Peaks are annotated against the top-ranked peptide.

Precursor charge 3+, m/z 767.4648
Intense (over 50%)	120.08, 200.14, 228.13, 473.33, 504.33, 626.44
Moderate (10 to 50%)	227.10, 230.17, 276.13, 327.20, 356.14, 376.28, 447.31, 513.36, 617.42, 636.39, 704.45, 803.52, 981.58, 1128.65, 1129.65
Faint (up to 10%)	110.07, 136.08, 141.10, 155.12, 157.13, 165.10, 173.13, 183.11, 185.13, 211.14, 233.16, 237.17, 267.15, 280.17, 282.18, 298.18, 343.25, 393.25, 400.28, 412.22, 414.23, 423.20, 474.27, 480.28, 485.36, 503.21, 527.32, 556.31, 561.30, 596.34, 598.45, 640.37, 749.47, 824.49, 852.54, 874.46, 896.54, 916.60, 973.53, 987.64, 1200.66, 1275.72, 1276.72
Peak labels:
y1	376.28
y2	447.31
y3	504.33
y4	617.42
y5	704.45
y6	803.52
y7	916.60
y8	987.64
b2	228.13
b3	327.20
b4	474.27
b5	561.30
b12	1200.66
a2	200.14
internal AL-CO	157.13
internal AL	185.13
internal PL	211.14
internal SPL-H2O	280.17
internal SPL	298.18
imm(F)	120.08
tag ion	230.17
Matches:
1. NIVFSPLSISAALALVSLGAK[+229.1629] | 0.80
2. NIVFSPLSISAALAIVSLGAK[+229.1629] | 0.20
Neutral mass: 2299.373 Da

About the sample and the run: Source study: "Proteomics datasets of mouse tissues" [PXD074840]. Biological source: Mus musculus. Sample conditions: strain: C57BL/6N; sex: male and female mixed in TMT set. Proteins were cut into peptides with trypsin. The peptide ions were fragmented by HCD; the mass spectrometer was Orbitrap Exploris 240.